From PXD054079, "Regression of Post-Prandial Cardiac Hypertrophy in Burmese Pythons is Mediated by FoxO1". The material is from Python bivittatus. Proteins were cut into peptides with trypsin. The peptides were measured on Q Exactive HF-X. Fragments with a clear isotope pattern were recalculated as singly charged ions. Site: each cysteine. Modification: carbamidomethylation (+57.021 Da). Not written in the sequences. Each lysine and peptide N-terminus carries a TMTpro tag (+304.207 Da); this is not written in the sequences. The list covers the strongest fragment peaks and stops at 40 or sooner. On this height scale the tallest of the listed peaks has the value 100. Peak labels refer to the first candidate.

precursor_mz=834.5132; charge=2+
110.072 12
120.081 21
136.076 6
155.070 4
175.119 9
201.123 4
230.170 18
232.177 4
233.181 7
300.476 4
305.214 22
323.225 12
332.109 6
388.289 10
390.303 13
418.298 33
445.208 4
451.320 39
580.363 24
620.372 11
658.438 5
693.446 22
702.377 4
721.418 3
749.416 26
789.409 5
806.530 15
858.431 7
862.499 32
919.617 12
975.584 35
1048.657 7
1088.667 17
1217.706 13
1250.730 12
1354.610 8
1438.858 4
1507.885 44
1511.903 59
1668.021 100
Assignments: {"y1 +K": 451.320, "y2 +E": 580.363, "y3 +L": 693.446, "y4 +L": 806.530, "y5 +L": 919.617, "y6 +E": 1048.657, "y7 +W(ox)": 1250.730, "b1 +L": 418.298, "b2 +W(ox)": 620.372, "b3 +E": 749.416, "b4 +L": 862.499, "b5 +L": 975.584, "b6 +L": 1088.667, "b7 +E": 1217.706, "a1": 390.303, "a3": 721.418, "p": 1668.021, "int. W(ox)EL": 445.208, "tag ion": 305.214}
What it could be: {"LW(ox)ELLLEK": 0.90}
Modified residues: oxidation on W2
Formula: C67[13C]14H132N12[15N]4O20
Theoretical neutral mass: 1667.0155 Da
Matched intensity: 64%
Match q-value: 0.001
Species: Python bivittatus
Neutral mass: 1667.012 Da
Stretches of unproven order: none